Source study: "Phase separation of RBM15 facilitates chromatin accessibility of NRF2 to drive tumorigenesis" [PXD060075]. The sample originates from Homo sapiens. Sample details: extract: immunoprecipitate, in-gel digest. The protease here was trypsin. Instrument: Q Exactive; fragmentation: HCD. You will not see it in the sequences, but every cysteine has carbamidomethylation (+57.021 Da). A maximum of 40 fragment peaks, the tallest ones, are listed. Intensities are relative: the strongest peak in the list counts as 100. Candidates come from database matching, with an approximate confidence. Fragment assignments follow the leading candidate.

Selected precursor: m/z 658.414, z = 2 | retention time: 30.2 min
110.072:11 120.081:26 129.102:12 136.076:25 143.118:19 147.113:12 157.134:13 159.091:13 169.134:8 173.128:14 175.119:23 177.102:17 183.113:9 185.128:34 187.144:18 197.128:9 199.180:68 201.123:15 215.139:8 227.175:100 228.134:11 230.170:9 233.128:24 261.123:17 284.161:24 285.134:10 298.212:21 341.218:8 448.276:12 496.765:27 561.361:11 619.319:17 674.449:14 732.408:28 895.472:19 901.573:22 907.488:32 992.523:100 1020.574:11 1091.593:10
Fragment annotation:
147.113: y1 +K
448.276: y4 +STL
561.361: y5 +L
674.449: y6 +L
901.573: y8 +NI
201.123: b2 +IS
129.102: y1-H2O
183.113: b2-H2O
284.161: b3-H2O
173.128: a2
Best match: ISTINILLSTLK, probability 99%
PTMs: none
Formula: C60H110N14O18
Calculated mass: 1314.8123 Da
Explained intensity: 17%
Source protein: Nucleolar pre-ribosomal-associated protein 1 (URB1, O60287)
Protein positions: 237-248
Taxon: Homo sapiens
Neutral mass: 1314.813 Da
Residues the ladder does not order: I1-S2, T3-I4, N5-I6, S9-L11